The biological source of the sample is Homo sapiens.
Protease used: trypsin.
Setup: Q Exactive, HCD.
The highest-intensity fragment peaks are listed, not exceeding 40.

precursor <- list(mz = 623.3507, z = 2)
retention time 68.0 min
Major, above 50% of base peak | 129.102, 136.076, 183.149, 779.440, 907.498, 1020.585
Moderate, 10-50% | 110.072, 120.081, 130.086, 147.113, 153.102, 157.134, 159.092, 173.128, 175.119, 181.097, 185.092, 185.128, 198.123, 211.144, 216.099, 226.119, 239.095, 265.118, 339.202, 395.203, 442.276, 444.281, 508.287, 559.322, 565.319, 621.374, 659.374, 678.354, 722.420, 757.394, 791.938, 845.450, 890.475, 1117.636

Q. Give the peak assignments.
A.
136.08 immonium Y
175.12 y1+
183.15 internal-PL-CO
198.12 a2+
211.14 internal-PL
226.12 b2+
339.20 b3+
395.20 y3+
508.29 y4+
559.32 y10++
621.37 y5+
722.42 y6+
779.44 y7+
890.48 y8-NH3+
907.50 y8+
1020.59 y9+
1117.64 y10+

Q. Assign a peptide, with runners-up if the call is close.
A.
#1 [Carbamidomethyl]-APLQGTLLGYR | 85%

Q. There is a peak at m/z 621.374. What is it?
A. That's y5+ at m/z 621.374, in other words the last 5 residues (LLGYR), charge 1+.

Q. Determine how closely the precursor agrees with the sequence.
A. Using the theoretical m/z of 623.3511, one obtains an error of -0.7 ppm.

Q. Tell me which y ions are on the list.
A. y1, y3, y4, y5, y6, y7, y8, y9 and y10.